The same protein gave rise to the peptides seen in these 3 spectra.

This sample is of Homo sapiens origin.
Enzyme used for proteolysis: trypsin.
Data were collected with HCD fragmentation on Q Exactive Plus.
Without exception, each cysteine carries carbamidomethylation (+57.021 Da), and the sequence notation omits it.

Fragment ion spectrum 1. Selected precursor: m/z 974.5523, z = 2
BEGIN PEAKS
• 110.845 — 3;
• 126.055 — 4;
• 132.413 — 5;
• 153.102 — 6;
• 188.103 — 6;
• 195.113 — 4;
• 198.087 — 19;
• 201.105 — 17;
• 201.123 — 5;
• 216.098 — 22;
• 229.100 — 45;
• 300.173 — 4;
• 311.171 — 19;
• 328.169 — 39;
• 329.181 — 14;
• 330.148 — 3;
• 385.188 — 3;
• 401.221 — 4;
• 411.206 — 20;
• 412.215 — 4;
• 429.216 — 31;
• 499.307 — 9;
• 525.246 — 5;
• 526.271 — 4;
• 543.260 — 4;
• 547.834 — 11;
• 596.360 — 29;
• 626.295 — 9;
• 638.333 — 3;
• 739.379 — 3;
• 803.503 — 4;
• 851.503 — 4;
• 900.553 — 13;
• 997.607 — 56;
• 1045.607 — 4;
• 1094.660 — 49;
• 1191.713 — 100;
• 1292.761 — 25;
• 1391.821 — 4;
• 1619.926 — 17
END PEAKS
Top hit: NTIPMVTPPPPPVFSLLK [99%]
Ion assignments: 1191.713 (y11), 997.607 (y9), 1094.660 (y10), 229.100 (internal-PM), 328.169 (internal-PMV), 429.216 (internal-PMVT), 596.360 (y11^2), 1292.761 (y12), 216.098 (b2), 311.171 (b3-H2O), 198.087 (b2-H2O), 201.105 (internal-PM-CO), 1619.926 (y15), 329.181 (b3), 900.553 (y8), 547.834 (y10^2), 499.307 (y9^2), 188.103 (a2), 201.123 (internal-VT), 195.113 (internal-PP), 1391.821 (y13), 526.271 (internal-PMVTP), 803.503 (y7), 638.333 (b6-H2O), 739.379 (b7-H2O)

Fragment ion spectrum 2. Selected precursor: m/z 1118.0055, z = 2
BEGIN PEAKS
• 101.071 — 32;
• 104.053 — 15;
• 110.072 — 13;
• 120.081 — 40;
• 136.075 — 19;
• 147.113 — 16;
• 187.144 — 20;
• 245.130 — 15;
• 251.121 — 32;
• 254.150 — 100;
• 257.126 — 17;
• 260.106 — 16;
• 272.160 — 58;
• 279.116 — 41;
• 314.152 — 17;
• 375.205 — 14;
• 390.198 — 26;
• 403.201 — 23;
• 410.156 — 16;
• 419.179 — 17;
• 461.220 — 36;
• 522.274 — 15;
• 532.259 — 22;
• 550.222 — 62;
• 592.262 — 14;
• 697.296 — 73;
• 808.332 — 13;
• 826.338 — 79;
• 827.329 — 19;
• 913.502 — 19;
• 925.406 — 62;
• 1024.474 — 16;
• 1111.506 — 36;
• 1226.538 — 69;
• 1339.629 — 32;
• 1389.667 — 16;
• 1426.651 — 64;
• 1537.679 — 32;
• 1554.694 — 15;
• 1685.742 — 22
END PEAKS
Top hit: ASIMFMQSIDSVVEFCNEK [99%]
Ion assignments: 254.150 (b3-H2O), 826.338 (y6), 697.296 (y5), 1226.538 (y10), 1426.651 (y12), 925.406 (y7), 550.222 (y4), 272.160 (b3), 279.116 (internal-MF), 120.081 (imm(F)), 1111.506 (y9), 101.071 (imm(Q)), 251.121 (internal-MF-CO), 1339.629 (y11), 1537.679 (y13-NH3), 390.198 (y3), 403.201 (b4), 1685.742 (y14), 532.259 (b5-H2O), 260.106 (internal-MQ), 410.156 (internal-MFM), 147.113 (y1), 1024.474 (y8), 245.130 (internal-IM), 104.053 (imm(M)), 1554.694 (y13), 375.205 (a4), 808.332 (y6-H2O)

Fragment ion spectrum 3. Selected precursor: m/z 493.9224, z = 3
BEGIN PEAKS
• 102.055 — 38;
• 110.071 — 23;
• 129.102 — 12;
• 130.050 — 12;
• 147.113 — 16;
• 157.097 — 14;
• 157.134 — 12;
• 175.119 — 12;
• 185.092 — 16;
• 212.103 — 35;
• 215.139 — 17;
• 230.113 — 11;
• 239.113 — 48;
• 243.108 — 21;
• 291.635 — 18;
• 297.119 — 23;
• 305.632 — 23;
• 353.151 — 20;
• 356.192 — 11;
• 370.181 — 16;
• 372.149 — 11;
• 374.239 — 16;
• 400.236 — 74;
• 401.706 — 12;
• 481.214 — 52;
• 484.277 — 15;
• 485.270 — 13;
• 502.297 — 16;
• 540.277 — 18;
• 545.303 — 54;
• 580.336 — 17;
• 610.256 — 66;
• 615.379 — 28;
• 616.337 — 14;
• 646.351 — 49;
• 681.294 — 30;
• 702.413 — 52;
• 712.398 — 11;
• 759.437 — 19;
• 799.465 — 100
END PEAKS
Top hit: THNQEAPSLQNIK [99%]
Ion assignments: 799.465 (y7), 400.236 (y7^2), 610.256 (b5), 481.214 (b4), 702.413 (y6), 239.113 (b2), 102.055 (imm(E)), 681.294 (b6), 615.379 (y5), 110.071 (imm(H)), 297.119 (b5-NH3^2), 305.632 (b5^2), 243.108 (internal-NQ), 540.277 (internal-PSLQN), 185.092 (internal-PS), 502.297 (y4), 147.113 (y1), 374.239 (y3), 157.097 (internal-PS-CO), 485.270 (y4-NH3), 129.102 (y1-H2O), 356.192 (internal-LQN), 372.149 (internal-NQE)

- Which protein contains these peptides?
  Calcium-activated chloride channel regulator 4 (CLCA4, Q14CN2).

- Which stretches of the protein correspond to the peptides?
  ASIMFMQSIDSVVEFCNEK (235-253), THNQEAPSLQNIK (254-266), NTIPMVTPPPPPVFSLLK (284-301).

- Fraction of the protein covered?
  The protein has 919 residues and they cover 50 of them (5%).